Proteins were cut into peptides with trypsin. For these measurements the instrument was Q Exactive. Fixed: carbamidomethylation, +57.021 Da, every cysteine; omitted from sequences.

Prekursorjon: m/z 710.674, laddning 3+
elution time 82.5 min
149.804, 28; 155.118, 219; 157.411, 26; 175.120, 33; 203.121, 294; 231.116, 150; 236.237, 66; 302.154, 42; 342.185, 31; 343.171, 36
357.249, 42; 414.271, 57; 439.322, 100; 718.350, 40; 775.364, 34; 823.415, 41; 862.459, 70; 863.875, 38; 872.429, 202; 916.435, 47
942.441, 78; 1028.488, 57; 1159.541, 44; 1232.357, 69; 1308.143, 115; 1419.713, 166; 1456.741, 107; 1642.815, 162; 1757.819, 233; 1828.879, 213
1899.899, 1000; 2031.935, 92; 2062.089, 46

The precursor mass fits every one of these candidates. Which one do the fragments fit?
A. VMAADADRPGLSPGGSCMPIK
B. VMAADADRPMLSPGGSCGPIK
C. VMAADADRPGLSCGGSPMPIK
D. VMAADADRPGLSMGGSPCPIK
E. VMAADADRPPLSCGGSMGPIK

Selected: B, VMAADADRPMLSPGGSCGPIK. Count the b and y ions that match: 8 for A, 12 for B, 8 for C, 8 for D and 9 for E.

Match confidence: 99%
Matched peaks:
1899.899  y19+
203.121  a2+
1757.819  y17+
1828.879  y18+
872.429  y9+
1642.815  y16+
231.116  b2+
1456.741  y14+
942.441  y10-NH3+
414.271  y4+
302.154  b3+
357.249  y3+
718.350  y7+
343.171  int(ADR)
775.364  y8+
342.185  int(PML)